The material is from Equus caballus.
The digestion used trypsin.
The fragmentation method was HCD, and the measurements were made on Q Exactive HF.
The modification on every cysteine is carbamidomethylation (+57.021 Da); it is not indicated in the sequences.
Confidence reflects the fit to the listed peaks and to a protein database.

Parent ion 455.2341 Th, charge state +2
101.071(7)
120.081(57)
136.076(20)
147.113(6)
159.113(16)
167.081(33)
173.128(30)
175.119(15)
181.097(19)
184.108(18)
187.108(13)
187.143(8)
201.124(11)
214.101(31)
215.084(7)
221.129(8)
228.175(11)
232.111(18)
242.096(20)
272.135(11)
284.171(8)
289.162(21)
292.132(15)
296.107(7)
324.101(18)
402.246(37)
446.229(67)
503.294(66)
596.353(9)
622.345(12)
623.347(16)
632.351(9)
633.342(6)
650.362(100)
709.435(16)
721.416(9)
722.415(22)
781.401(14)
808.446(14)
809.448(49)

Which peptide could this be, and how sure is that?
QMFTINR
Posterior probability: 99%
Also possible: none found

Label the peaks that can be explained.
175.119 -> y1 +R, 289.162 -> y2 +N, 402.246 -> y3 +I, 503.294 -> y4 +T, 650.362 -> y5 +F, 781.401 -> y6 +M, 272.135 -> y2-NH3, 632.351 -> y5-H2O, 633.342 -> y5-NH3, 242.096 -> b2-H2O, 101.071 -> a1, 232.111 -> a2, 446.229 -> prec-H2O 2+, 120.081 -> imm F